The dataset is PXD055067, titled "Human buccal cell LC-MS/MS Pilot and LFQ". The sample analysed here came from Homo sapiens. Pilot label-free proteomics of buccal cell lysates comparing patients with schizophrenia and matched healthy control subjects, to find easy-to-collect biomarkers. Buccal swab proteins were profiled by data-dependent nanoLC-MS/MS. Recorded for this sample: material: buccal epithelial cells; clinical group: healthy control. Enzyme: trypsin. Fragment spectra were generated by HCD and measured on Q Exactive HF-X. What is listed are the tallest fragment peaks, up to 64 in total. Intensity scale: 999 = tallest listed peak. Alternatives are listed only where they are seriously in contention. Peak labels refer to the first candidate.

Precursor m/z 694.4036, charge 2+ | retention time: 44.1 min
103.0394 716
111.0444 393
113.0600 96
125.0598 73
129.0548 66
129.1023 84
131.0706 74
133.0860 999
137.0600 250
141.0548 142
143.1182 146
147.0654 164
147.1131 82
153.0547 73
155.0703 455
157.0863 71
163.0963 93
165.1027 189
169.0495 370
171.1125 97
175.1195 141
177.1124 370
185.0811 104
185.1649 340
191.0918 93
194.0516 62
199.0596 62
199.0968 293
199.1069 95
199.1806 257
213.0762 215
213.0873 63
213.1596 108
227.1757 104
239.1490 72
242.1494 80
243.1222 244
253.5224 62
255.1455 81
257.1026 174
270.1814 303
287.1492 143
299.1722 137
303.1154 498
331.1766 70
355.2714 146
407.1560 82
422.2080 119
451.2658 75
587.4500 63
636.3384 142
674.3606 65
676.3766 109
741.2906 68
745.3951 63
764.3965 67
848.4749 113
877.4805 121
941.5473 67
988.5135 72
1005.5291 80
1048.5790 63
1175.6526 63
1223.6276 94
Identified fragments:
147.11  y1 +K
422.21  y3 +M[+15.9949]Q
636.34  y5 +TL
764.40  y6 +Q
877.48  y7 +I
1175.65  y10 +GIQ
213.16  b2 +LV
270.18  b3 +G
129.10  y1-H2O
941.55  y8-CH4SO
988.51  y8-NH3
185.16  a2
Leading candidate: LVGIQIQTLM[+15.9949]QK 0.90
Modifications: oxidation on M10; Molecular formula: C61H110N16O18S; Calculated monoisotopic mass: 1386.7905 Da; Explained intensity: 15%; Protein match: Transcobalamin-1 (TCN1, P20061); Protein positions: 63-74; Organism: Homo sapiens; Measured neutral mass: 1386.793 Da; Order taken from the database: L1-V2, I4-Q5, T8-L9, M10-Q11